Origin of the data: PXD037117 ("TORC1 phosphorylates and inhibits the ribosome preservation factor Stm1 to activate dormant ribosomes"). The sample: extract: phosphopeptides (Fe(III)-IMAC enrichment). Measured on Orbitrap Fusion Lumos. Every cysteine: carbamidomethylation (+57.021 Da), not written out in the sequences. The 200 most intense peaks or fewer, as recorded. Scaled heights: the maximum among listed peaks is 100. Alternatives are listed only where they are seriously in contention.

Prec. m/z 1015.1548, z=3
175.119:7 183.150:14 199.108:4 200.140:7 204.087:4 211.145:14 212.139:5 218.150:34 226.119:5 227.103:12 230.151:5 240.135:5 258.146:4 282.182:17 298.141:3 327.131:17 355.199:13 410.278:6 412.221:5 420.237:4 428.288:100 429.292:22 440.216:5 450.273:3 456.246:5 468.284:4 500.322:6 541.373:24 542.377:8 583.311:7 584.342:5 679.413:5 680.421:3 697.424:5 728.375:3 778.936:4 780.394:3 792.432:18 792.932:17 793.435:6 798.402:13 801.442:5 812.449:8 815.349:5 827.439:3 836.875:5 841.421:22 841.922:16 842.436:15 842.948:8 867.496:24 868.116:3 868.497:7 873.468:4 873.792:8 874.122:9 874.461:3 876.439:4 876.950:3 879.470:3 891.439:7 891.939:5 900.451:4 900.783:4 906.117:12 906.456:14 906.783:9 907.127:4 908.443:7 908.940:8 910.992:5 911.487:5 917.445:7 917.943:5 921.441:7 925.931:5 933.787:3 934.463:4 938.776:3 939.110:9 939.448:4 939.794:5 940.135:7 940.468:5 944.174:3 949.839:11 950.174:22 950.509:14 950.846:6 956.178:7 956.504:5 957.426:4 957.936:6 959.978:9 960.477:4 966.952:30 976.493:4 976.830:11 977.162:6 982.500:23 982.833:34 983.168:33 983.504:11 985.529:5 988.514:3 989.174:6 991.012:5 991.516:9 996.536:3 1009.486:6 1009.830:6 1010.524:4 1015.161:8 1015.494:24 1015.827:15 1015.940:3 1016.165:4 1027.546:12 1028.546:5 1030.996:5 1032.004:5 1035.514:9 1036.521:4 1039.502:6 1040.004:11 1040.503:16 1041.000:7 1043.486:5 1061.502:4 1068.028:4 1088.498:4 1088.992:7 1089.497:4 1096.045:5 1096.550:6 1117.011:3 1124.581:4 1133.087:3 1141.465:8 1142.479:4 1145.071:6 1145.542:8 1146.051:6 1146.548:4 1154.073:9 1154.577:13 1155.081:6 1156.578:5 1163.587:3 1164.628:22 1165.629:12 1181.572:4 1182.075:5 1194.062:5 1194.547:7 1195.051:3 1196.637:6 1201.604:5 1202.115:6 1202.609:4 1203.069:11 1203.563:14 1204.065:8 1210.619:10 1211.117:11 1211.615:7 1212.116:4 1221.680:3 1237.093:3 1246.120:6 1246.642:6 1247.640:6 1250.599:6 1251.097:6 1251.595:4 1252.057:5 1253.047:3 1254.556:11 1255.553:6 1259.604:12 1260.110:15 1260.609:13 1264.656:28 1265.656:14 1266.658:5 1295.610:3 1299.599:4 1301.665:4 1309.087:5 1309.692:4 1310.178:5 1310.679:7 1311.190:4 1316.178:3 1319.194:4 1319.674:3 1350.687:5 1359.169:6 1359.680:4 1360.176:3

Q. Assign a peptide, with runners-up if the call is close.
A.
1. KTPEKLDNTPAS[+79.9663]PPRS[+79.9663]PAEPNDIPIAK (near certain)

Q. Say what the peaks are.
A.
mz,ion
183.150,internal-IP-28
199.108,internal-TP
200.140,y2-18
211.145,internal-IP
212.139,b2-18
218.150,y2
227.103,internal-PE
230.151,b2
240.135,internal-EK-18
258.146,internal-EK
282.182,internal-PIA
298.141,internal-PAE
327.131,internal-PND
355.199,internal-PEK
410.278,y4-18
428.288,y4
429.292,y4+i
440.216,internal-PNDI
456.246,b4
468.284,internal-PEKL
541.373,y5
542.377,y5+i
583.311,internal-PEKLD
584.342,b5
679.413,b6-18
680.421,b6-18+i
697.424,b6
792.432,y15-98(2+)
792.932,y15-98(2+)+i
793.435,y15-98(2+)+2i
812.449,b7
841.421,y15(2+)
841.922,y15(2+)+i
842.436,y15(2+)+2i
842.948,y15(2+)+3i
867.496,y8
868.497,y8+i
891.439,b16-98(2+)
891.939,b16-98(2+)+i
938.776,y25(3+)
939.110,y25(3+)+i
939.448,y25(3+)+2i
939.794,y25(3+)+3i
959.978,y18-98(2+)
960.477,y18-98(2+)+i
982.500,precursor-98(3+)
982.833,precursor-98(3+)+i
983.168,precursor-98(3+)+2i
983.504,precursor-98(3+)+3i
996.536,y9
1009.486,precursor-17(3+)
1009.830,precursor-17(3+)+i
1010.524,b9-17
1015.161,precursor(3+)
1015.494,precursor(3+)+i
1015.827,precursor(3+)+2i
1016.165,precursor(3+)+3i
1027.546,b9
1028.546,b9+i
1040.004,b19-98(2+)
1040.503,b19-98(2+)+i
1041.000,b19-98(2+)+2i
1088.992,b19(2+)
1089.497,b19(2+)+i
1145.542,b21-98(2+)
1146.051,b21-98(2+)+i
1146.548,b21-98(2+)+2i
1164.628,y11
1165.629,y11+i
1181.572,y22-98(2+)
1182.075,y22-98(2+)+i
1194.547,b21(2+)
1195.051,b21(2+)+i
1203.069,b22-98(2+)
1203.563,b22-98(2+)+i
1204.065,b22-98(2+)+2i
1252.057,b22(2+)
1259.604,b23-98(2+)
1260.110,b23-98(2+)+i
1260.609,b23-98(2+)+2i
1264.656,b12-98
1265.656,b12-98+i
1266.658,b12-98+2i
1299.599,b23-18(2+)